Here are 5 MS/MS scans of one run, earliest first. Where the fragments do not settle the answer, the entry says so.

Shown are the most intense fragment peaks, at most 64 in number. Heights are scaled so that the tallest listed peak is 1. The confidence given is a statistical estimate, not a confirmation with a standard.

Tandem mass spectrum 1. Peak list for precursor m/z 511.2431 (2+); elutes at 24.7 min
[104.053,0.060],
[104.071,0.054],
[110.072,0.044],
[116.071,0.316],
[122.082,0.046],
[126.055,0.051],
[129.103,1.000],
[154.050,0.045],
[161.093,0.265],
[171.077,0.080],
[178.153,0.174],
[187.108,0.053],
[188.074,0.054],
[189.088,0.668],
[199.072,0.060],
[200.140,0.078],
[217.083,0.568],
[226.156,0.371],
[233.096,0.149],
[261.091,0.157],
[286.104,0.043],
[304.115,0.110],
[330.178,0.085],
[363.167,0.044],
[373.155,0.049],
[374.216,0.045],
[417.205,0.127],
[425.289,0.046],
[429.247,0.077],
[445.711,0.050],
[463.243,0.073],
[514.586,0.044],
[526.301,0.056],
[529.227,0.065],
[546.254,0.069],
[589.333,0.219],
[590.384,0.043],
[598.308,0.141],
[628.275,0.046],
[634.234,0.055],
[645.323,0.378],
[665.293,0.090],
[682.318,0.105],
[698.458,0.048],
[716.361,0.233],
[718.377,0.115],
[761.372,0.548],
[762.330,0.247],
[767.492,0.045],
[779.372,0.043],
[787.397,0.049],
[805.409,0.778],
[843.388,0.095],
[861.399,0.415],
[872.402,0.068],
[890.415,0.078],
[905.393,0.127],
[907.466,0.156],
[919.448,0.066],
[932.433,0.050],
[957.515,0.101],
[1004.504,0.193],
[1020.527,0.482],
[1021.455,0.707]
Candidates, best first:
1) SESESNKVAA [high]
Intensity explained: 36%; Cleavages seen: 7 of 9; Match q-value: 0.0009
Annotated peaks:
[104.053,0.060] n/a,
[104.071,0.054] n/a,
[110.072,0.044] n/a,
[116.071,0.316] n/a,
[122.082,0.046] n/a,
[126.055,0.051] n/a,
[129.103,1.000] n/a,
[154.050,0.045] n/a,
[161.093,0.265] y2+,
[171.077,0.080] n/a,
[178.153,0.174] n/a,
[187.108,0.053] n/a,
[188.074,0.054] n/a,
[189.088,0.668] a2+,
[199.072,0.060] b2-H2O+,
[200.140,0.078] n/a,
[217.083,0.568] b2+,
[226.156,0.371] n/a,
[233.096,0.149] n/a,
[261.091,0.157] n/a,
[286.104,0.043] b3-H2O+,
[304.115,0.110] b3+,
[330.178,0.085] int. SNK,
[363.167,0.044] n/a,
[373.155,0.049] b7-NH3++,
[374.216,0.045] n/a,
[417.205,0.127] n/a,
[425.289,0.046] n/a,
[429.247,0.077] int. SNKV,
[445.711,0.050] n/a,
[463.243,0.073] n/a,
[514.586,0.044] n/a,
[526.301,0.056] n/a,
[529.227,0.065] n/a,
[546.254,0.069] n/a,
[589.333,0.219] y6+,
[590.384,0.043] n/a,
[598.308,0.141] n/a,
[628.275,0.046] n/a,
[634.234,0.055] b6+,
[645.323,0.378] n/a,
[665.293,0.090] n/a,
[682.318,0.105] n/a,
[698.458,0.048] n/a,
[716.361,0.233] n/a,
[718.377,0.115] y7+,
[761.372,0.548] n/a,
[762.330,0.247] b7+,
[767.492,0.045] n/a,
[779.372,0.043] n/a,
[787.397,0.049] y8-H2O+,
[805.409,0.778] y8+,
[843.388,0.095] b8-H2O+,
[861.399,0.415] b8+,
[872.402,0.068] n/a,
[890.415,0.078] n/a,
[905.393,0.127] n/a,
[907.466,0.156] n/a,
[919.448,0.066] n/a,
[932.433,0.050] b9+,
[957.515,0.101] n/a,
[1004.504,0.193] n/a,
[1020.527,0.482] n/a,
[1021.455,0.707] n/a

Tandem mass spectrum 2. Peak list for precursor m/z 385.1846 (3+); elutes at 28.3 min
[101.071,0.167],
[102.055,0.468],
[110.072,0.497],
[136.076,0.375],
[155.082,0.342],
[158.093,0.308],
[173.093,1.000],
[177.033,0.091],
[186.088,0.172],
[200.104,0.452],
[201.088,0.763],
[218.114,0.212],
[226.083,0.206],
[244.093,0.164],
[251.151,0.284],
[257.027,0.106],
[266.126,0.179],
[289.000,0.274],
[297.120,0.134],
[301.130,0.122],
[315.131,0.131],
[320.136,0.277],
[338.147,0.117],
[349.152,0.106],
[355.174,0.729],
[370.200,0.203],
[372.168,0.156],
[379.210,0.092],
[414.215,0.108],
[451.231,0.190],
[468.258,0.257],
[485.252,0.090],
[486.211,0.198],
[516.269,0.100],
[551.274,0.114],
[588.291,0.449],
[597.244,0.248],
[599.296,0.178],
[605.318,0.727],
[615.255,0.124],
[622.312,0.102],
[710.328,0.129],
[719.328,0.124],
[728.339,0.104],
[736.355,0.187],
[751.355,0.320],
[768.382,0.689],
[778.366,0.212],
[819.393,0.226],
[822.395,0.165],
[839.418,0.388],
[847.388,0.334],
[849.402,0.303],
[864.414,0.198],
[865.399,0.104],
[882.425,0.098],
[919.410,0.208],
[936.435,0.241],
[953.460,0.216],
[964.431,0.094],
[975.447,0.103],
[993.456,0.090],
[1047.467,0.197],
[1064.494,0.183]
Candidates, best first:
1) AENAYHIHQA [high]
Intensity explained: 73%; Cleavages seen: 8 of 9; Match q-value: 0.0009
Annotated peaks:
[101.071,0.167] imm(Q),
[102.055,0.468] imm(E),
[110.072,0.497] imm(H),
[136.076,0.375] imm(Y),
[155.082,0.342] n/a,
[158.093,0.308] int. NA-CO,
[173.093,1.000] a2+,
[177.033,0.091] n/a,
[186.088,0.172] int. NA,
[200.104,0.452] y2-H2O+,
[201.088,0.763] b2+,
[218.114,0.212] y2+,
[226.083,0.206] int. EN-H2O,
[244.093,0.164] int. EN,
[251.151,0.284] int. HI,
[257.027,0.106] n/a,
[266.126,0.179] int. HQ,
[289.000,0.274] n/a,
[297.120,0.134] b3-H2O+,
[301.130,0.122] int. YH,
[315.131,0.131] b3+,
[320.136,0.277] n/a,
[338.147,0.117] y3-NH3+,
[349.152,0.106] int. NAY,
[355.174,0.729] y3+,
[370.200,0.203] n/a,
[372.168,0.156] int. AYH,
[379.210,0.092] int. IHQ,
[414.215,0.108] int. YHI,
[451.231,0.190] y4-NH3+,
[468.258,0.257] y4+,
[485.252,0.090] int. AYHI,
[486.211,0.198] int. NAYH,
[516.269,0.100] int. HIHQ,
[551.274,0.114] int. YHIH,
[588.291,0.449] y5-NH3+,
[597.244,0.248] n/a,
[599.296,0.178] n/a,
[605.318,0.727] y5+,
[615.255,0.124] n/a,
[622.312,0.102] n/a,
[710.328,0.129] n/a,
[719.328,0.124] n/a,
[728.339,0.104] n/a,
[736.355,0.187] n/a,
[751.355,0.320] y6-NH3+,
[768.382,0.689] y6+,
[778.366,0.212] n/a,
[819.393,0.226] n/a,
[822.395,0.165] y7-NH3+,
[839.418,0.388] y7+,
[847.388,0.334] n/a,
[849.402,0.303] n/a,
[864.414,0.198] n/a,
[865.399,0.104] n/a,
[882.425,0.098] n/a,
[919.410,0.208] b8-NH3+,
[936.435,0.241] b8+,
[953.460,0.216] y8+,
[964.431,0.094] n/a,
[975.447,0.103] n/a,
[993.456,0.090] n/a,
[1047.467,0.197] b9-NH3+,
[1064.494,0.183] b9+

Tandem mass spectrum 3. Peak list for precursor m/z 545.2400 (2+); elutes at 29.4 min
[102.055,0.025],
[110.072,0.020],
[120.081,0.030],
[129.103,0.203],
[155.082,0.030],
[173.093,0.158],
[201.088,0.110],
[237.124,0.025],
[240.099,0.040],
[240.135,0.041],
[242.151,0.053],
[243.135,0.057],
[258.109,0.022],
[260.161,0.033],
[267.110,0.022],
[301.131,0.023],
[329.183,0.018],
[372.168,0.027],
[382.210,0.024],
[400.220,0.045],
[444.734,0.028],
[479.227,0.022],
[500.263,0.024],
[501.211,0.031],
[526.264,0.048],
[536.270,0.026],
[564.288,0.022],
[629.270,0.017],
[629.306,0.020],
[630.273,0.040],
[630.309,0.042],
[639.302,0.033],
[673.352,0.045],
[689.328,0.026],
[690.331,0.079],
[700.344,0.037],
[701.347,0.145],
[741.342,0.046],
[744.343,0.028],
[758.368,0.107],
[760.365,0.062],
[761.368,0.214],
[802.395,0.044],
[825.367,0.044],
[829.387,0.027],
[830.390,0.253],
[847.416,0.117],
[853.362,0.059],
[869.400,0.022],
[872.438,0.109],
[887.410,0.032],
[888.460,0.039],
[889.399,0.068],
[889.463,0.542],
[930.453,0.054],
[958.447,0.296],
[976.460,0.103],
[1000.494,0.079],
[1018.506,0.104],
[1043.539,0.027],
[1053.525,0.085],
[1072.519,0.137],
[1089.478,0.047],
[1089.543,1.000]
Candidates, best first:
1) AESYHQHFA [medium]
Annotated peaks:
[102.055,0.025] imm(E),
[110.072,0.020] imm(H),
[120.081,0.030] imm(F),
[129.103,0.203] n/a,
[155.082,0.030] n/a,
[173.093,0.158] a2+,
[201.088,0.110] b2+,
[237.124,0.025] y2+,
[240.099,0.040] n/a,
[240.135,0.041] n/a,
[242.151,0.053] n/a,
[243.135,0.057] n/a,
[258.109,0.022] n/a,
[260.161,0.033] n/a,
[267.110,0.022] n/a,
[301.131,0.023] n/a,
[329.183,0.018] n/a,
[372.168,0.027] n/a,
[382.210,0.024] n/a,
[400.220,0.045] n/a,
[444.734,0.028] n/a,
[479.227,0.022] n/a,
[500.263,0.024] n/a,
[501.211,0.031] y8-NH3++,
[526.264,0.048] n/a,
[536.270,0.026] n/a,
[564.288,0.022] n/a,
[629.270,0.017] n/a,
[629.306,0.020] n/a,
[630.273,0.040] n/a,
[630.309,0.042] n/a,
[639.302,0.033] y5+,
[673.352,0.045] n/a,
[689.328,0.026] n/a,
[690.331,0.079] n/a,
[700.344,0.037] n/a,
[701.347,0.145] n/a,
[741.342,0.046] n/a,
[744.343,0.028] n/a,
[758.368,0.107] n/a,
[760.365,0.062] n/a,
[761.368,0.214] n/a,
[802.395,0.044] n/a,
[825.367,0.044] a7+,
[829.387,0.027] n/a,
[830.390,0.253] n/a,
[847.416,0.117] n/a,
[853.362,0.059] b7+,
[869.400,0.022] n/a,
[872.438,0.109] n/a,
[887.410,0.032] n/a,
[888.460,0.039] n/a,
[889.399,0.068] y7+,
[889.463,0.542] n/a,
[930.453,0.054] n/a,
[958.447,0.296] n/a,
[976.460,0.103] n/a,
[1000.494,0.079] n/a,
[1018.506,0.104] n/a,
[1043.539,0.027] n/a,
[1053.525,0.085] n/a,
[1072.519,0.137] n/a,
[1089.478,0.047] parent+,
[1089.543,1.000] n/a
Probable second peptide in the scan: AEKAYHEQL [z=2] - y2+ (260.161); b3+ (329.183); b4+ (400.220); y4+ (526.264); y5+ (689.328); b6+ (700.344); y6+ (760.365); b7+ (829.387); y7+ (888.460)

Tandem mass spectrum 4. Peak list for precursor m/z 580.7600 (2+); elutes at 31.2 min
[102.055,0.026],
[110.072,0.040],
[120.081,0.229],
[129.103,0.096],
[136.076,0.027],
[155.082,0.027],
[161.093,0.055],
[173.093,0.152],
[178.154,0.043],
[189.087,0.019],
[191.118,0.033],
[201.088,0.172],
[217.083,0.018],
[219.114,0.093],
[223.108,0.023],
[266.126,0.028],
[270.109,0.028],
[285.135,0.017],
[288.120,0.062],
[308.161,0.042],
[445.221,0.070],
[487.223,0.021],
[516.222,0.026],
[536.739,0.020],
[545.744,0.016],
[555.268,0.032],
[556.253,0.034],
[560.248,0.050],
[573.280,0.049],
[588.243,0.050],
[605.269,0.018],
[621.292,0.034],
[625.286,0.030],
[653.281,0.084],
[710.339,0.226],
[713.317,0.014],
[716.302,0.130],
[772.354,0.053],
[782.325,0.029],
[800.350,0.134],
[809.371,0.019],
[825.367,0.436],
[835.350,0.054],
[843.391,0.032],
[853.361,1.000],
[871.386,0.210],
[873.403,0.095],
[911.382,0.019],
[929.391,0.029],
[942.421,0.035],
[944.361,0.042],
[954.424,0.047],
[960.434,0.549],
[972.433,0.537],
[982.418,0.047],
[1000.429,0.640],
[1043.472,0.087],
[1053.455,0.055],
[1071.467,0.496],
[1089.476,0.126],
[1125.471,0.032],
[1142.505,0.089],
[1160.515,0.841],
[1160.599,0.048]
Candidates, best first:
1) AESYHQHFAA [high]
Intensity explained: 84%; Cleavages seen: 9 of 9; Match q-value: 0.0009
Annotated peaks:
[102.055,0.026] imm(E),
[110.072,0.040] imm(H),
[120.081,0.229] imm(F),
[129.103,0.096] n/a,
[136.076,0.027] imm(Y),
[155.082,0.027] n/a,
[161.093,0.055] y2+,
[173.093,0.152] a2+,
[178.154,0.043] n/a,
[189.087,0.019] int. ES-CO,
[191.118,0.033] int. FA-CO,
[201.088,0.172] b2+,
[217.083,0.018] int. ES,
[219.114,0.093] int. FA,
[223.108,0.023] n/a,
[266.126,0.028] int. HQ,
[270.109,0.028] b3-H2O+,
[285.135,0.017] int. HF,
[288.120,0.062] b3+,
[308.161,0.042] y3+,
[445.221,0.070] y4+,
[487.223,0.021] n/a,
[516.222,0.026] int. SYHQ,
[536.739,0.020] n/a,
[545.744,0.016] n/a,
[555.268,0.032] n/a,
[556.253,0.034] y5-NH3+,
[560.248,0.050] a5+,
[573.280,0.049] y5+,
[588.243,0.050] b5+,
[605.269,0.018] n/a,
[621.292,0.034] n/a,
[625.286,0.030] n/a,
[653.281,0.084] n/a,
[710.339,0.226] y6+,
[713.317,0.014] n/a,
[716.302,0.130] b6+,
[772.354,0.053] n/a,
[782.325,0.029] n/a,
[800.350,0.134] n/a,
[809.371,0.019] n/a,
[825.367,0.436] a7+,
[835.350,0.054] b7-H2O+,
[843.391,0.032] n/a,
[853.361,1.000] b7+,
[871.386,0.210] n/a,
[873.403,0.095] y7+,
[911.382,0.019] n/a,
[929.391,0.029] n/a,
[942.421,0.035] y8-H2O+,
[944.361,0.042] n/a,
[954.424,0.047] n/a,
[960.434,0.549] y8+,
[972.433,0.537] a8+,
[982.418,0.047] b8-H2O+,
[1000.429,0.640] b8+,
[1043.472,0.087] a9+,
[1053.455,0.055] b9-H2O+,
[1071.467,0.496] b9+,
[1089.476,0.126] y9+,
[1125.471,0.032] n/a,
[1142.505,0.089] n/a,
[1160.515,0.841] parent+,
[1160.599,0.048] n/a

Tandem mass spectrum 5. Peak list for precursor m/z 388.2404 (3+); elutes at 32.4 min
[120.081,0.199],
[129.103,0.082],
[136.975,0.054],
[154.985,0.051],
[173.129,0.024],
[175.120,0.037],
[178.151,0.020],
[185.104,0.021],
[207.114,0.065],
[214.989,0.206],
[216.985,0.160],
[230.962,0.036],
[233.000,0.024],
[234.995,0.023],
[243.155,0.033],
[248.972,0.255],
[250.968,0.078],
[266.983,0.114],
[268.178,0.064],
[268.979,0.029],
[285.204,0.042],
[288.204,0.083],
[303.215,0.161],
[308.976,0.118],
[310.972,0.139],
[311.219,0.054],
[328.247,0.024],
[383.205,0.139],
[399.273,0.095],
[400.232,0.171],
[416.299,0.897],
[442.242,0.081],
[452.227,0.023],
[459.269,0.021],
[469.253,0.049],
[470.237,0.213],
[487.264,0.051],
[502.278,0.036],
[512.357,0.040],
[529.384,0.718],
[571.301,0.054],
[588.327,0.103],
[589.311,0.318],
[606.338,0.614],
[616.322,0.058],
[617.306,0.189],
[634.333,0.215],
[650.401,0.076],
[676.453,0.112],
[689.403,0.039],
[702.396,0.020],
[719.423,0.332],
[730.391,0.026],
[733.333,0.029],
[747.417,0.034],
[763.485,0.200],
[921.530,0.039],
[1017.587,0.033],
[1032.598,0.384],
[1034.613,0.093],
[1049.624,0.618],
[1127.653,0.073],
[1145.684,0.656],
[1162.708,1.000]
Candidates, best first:
1) KRDSFLKRL [high]
Intensity explained: 57%; Cleavages seen: 7 of 8; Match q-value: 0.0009
Annotated peaks:
[120.081,0.199] imm(F),
[129.103,0.082] n/a,
[136.975,0.054] n/a,
[154.985,0.051] n/a,
[173.129,0.024] n/a,
[175.120,0.037] n/a,
[178.151,0.020] n/a,
[185.104,0.021] n/a,
[207.114,0.065] n/a,
[214.989,0.206] n/a,
[216.985,0.160] n/a,
[230.962,0.036] n/a,
[233.000,0.024] n/a,
[234.995,0.023] n/a,
[243.155,0.033] n/a,
[248.972,0.255] n/a,
[250.968,0.078] n/a,
[266.983,0.114] n/a,
[268.178,0.064] b2-NH3+,
[268.979,0.029] n/a,
[285.204,0.042] b2+,
[288.204,0.083] y2+,
[303.215,0.161] n/a,
[308.976,0.118] n/a,
[310.972,0.139] n/a,
[311.219,0.054] n/a,
[328.247,0.024] n/a,
[383.205,0.139] b3-NH3+,
[399.273,0.095] y3-NH3+,
[400.232,0.171] b3+,
[416.299,0.897] y3+,
[442.242,0.081] n/a,
[452.227,0.023] n/a,
[459.269,0.021] a4+,
[469.253,0.049] b4-H2O+,
[470.237,0.213] b4-NH3+,
[487.264,0.051] b4+,
[502.278,0.036] n/a,
[512.357,0.040] y4-NH3+,
[529.384,0.718] y4+,
[571.301,0.054] n/a,
[588.327,0.103] n/a,
[589.311,0.318] n/a,
[606.338,0.614] a5+,
[616.322,0.058] b5-H2O+,
[617.306,0.189] b5-NH3+,
[634.333,0.215] b5+,
[650.401,0.076] n/a,
[676.453,0.112] y5+,
[689.403,0.039] n/a,
[702.396,0.020] n/a,
[719.423,0.332] a6+,
[730.391,0.026] b6-NH3+,
[733.333,0.029] n/a,
[747.417,0.034] b6+,
[763.485,0.200] y6+,
[921.530,0.039] n/a,
[1017.587,0.033] y8-NH3+,
[1032.598,0.384] n/a,
[1034.613,0.093] y8+,
[1049.624,0.618] n/a,
[1127.653,0.073] n/a,
[1145.684,0.656] n/a,
[1162.708,1.000] parent+

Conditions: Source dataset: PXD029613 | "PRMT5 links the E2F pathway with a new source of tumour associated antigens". Organism of origin: Homo sapiens. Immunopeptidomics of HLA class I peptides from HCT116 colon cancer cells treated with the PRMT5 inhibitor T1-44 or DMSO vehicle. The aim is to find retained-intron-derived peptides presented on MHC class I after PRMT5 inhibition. HLA class I complexes immunoprecipitated with W6/32 antibody, eluted with acetic acid, peptides separated on ProSwift RP-1S into two pooled fractions (even/odd), label-free, Orbitrap Fusion Lumos. Recorded for this sample: strain: HCT116; material: colon cancer cells. Undigested sample; no protease applied. Run on Orbitrap Fusion Lumos.